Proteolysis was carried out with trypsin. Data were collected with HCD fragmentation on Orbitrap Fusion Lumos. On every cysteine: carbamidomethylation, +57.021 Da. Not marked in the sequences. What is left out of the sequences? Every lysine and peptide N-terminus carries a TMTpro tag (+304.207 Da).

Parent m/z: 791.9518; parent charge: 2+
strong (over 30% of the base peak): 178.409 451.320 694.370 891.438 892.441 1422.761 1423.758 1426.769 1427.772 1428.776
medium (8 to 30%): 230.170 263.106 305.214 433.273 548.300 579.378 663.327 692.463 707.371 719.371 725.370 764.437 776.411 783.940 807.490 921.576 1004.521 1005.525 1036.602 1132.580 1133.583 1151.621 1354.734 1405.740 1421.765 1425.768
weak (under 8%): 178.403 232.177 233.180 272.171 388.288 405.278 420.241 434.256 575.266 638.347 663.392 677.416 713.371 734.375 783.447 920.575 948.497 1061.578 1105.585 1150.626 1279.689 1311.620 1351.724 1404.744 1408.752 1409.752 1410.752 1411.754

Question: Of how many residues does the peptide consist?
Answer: 8 residues long.

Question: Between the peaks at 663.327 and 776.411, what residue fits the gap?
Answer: Delta = 113.084; match: leucine or isoleucine (L/I) (residue mass 113.084).

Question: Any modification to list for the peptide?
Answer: The answer is no.

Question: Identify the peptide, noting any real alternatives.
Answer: QDDIDLQK
Estimated probability: 99%

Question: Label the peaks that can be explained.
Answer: y1 = 451.320; b5 = 891.438; b3 = 663.327; y3 = 692.463; cleaved tag = 305.214; b2 = 548.300; y2 = 579.378; b1 = 433.273; y4 = 807.490; b4 = 776.411; b6 = 1004.521; b7 = 1132.580; y5 = 920.575; y7 = 1150.626; a1 = 405.278

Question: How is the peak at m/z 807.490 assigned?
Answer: Assignment for m/z 807.490: y4, i.e. the last 4 residues (DLQK), charge 1+.